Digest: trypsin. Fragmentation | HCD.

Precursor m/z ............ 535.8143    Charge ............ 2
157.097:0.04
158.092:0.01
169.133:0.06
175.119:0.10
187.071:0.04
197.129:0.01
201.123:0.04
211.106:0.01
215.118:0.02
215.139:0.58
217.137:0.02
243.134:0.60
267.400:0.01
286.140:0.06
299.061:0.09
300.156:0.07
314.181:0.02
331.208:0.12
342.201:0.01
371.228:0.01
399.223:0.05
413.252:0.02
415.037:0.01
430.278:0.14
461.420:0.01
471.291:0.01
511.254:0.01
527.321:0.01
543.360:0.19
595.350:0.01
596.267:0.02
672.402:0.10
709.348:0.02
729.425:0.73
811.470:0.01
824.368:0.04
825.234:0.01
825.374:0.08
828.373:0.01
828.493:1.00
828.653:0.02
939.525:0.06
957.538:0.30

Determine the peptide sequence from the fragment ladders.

Precursor m/z 535.8143, charge 2+, neutral mass 1069.614 Da.

In the y series, reading runs from the C-terminus and begins at water plus a proton (19.018):
y1 175.119: +156.101 = R
y(n) 331.208: +156.089 = a gap consistent with R, or G + V
y(n) 430.278: +99.070 = V
y(n) 543.360: +113.082 = L/I
y(n) 672.402: +129.042 = E
y(n) 729.425: +57.023 = G
y(n) 828.493: +99.068 = V
y(n) 957.538: +129.045 = E
Delta (MH+ - last y): 113.08 = L/I

With a proton (1.007) as the starting point, the b ladder from the N-terminus reads:
b2 243.134: +242.127 = a gap consistent with E + L/I, or K + N
b3 342.201: +99.067 = V
b4 399.223: +57.022 = G

Combined: LEVGELV(156.089 Da)R. These steps give only the mass of each gap. L is written for L/I.

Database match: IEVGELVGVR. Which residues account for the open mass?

GV accounts for the 156.089 gap (calc. 156.090).
Peptide mass: 1069.613 Da (calculated).

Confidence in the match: almost certain, 99%
Explained peaks: 157.097 = int. VG; 158.092 = y1-NH3; 175.119 = y1; 187.071 = int. GE; 215.139 = a2; 243.134 = b2; 286.140 = int. EVG; 300.156 = int. GEL; 314.181 = y3-NH3; 331.208 = y3; 342.201 = b3; 371.228 = a4; 399.223 = b4; 413.252 = y4-NH3; 430.278 = y4; 543.360 = y5; 672.402 = y6; 729.425 = y7; 811.470 = y8-NH3; 828.493 = y8; 939.525 = y9-H2O; 957.538 = y9